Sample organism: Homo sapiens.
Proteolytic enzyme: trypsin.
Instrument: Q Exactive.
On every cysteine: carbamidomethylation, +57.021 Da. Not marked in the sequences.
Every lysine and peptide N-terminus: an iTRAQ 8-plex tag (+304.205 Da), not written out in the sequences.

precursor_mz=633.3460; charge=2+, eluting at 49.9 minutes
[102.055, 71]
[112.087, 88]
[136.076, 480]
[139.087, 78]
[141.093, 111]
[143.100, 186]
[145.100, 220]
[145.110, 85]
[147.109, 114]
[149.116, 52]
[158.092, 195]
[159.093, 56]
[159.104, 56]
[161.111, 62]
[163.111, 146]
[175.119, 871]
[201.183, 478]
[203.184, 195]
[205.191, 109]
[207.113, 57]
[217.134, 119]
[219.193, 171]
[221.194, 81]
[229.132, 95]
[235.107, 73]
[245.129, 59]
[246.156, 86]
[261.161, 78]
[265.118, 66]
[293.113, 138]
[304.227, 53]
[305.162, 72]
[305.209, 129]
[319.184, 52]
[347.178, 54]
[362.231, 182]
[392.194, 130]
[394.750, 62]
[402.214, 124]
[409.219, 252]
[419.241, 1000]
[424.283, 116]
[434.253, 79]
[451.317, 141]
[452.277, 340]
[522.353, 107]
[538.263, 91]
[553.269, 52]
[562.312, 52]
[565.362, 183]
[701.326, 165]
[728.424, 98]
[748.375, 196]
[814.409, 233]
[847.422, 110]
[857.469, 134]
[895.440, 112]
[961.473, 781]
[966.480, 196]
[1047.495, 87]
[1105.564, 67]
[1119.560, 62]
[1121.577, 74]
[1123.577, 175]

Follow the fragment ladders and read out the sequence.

The precursor ion (m/z 633.3460, charge 2+) has a neutral mass of 1264.677 Da.

y series from the C-terminal end, starting value H2O + H+ (19.018):
y1 175.119: +156.101 = R
y2 246.156: +71.037 = A
y3 409.219: +163.063 = Y
y4 538.263: +129.044 = E
y5 701.326: +163.063 = Y
y6 814.409: +113.083 = L/I
What is left from the last y ion to MH+: 451.28 = F with the terminal +304.21

Stepping through the b ions from the N-terminus, beginning from a proton (1.007):
b1 452.277: +451.270 = F with the terminal +304.21
b2 565.362: +113.085 = L/I
b3 728.424: +163.062 = Y
b4 857.469: +129.045 = E
MH+ minus water minus the last b ion: 390.21 = residues left unassigned

FLYEYAR is the matched peptide, and its calculated mass is 1264.676 Da. Caveat: nothing in these steps tells L from I.

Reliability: 0.99
What each peak is: 175.119: y1 | 246.156: y2 | 409.219: y3 | 538.263: y4 | 701.326: y5 | 814.409: y6 | 452.277: b1 | 565.362: b2 | 728.424: b3 | 857.469: b4 | 158.092: y1-17 | 229.132: y2-17 | 392.194: y3-17 | 424.283: a1 | 102.055: imm. E | 112.087: imm. R-17 | 136.076: imm. Y